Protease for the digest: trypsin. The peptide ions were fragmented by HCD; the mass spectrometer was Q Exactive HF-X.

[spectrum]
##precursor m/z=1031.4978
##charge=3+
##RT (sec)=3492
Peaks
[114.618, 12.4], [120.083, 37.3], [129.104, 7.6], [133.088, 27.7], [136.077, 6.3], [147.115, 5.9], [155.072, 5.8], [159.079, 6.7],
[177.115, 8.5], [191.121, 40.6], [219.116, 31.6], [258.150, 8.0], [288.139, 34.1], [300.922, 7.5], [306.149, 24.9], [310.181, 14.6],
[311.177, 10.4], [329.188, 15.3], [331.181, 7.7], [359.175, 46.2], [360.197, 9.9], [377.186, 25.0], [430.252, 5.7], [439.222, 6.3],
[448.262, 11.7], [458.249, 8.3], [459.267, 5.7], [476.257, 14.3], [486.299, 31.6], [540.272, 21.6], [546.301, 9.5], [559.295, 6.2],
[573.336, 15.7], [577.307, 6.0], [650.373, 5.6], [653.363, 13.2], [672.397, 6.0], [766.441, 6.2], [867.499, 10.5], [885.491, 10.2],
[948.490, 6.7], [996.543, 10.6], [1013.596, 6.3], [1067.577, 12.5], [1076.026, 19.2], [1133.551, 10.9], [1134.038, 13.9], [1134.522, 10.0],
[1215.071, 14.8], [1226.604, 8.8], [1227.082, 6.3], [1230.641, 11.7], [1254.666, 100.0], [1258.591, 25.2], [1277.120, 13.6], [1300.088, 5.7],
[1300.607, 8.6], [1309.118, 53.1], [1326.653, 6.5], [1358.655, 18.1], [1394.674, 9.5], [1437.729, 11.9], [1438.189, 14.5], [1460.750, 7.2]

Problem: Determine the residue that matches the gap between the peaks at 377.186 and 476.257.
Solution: Spacing 99.071 -> valine (V), residue mass 99.068.

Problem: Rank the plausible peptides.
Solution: AFSAVTSYDGAM[Oxidation]TDKATEYAETLLTEYK, 99%

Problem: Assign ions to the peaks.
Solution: F immonium (120.083); y1-H2O (129.104); Y immonium (136.077); y1 (147.115); internal-SA (159.079); a2 (191.121); b2 (219.116); internal-SAV (258.150); b3-H2O (288.139); b3 (306.149); y2 (310.181); b4-H2O (359.175); b4 (377.186); y3 (439.222); a5 (448.262); b5-H2O (458.249); b5 (476.257); y4 (540.272); b6-H2O (559.295); b6 (577.307); y5 (653.363); y6 (766.441); y7 (867.499); y8 (996.543); y9 (1067.577); y19(2+) (1076.026); y20(2+) (1133.551); y21(2+) (1215.071); y10 (1230.641); y22(2+) (1258.591); b24(2+) (1277.120); y23-NH3(2+) (1300.607); y23(2+) (1309.118); y24-CH4SO(2+) (1326.653); y24(2+) (1358.655); y12 (1460.750)

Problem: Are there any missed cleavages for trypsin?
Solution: Number missed: 1, directly after K15.

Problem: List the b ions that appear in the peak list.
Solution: b2, b3, b4, b5, b6 and b24.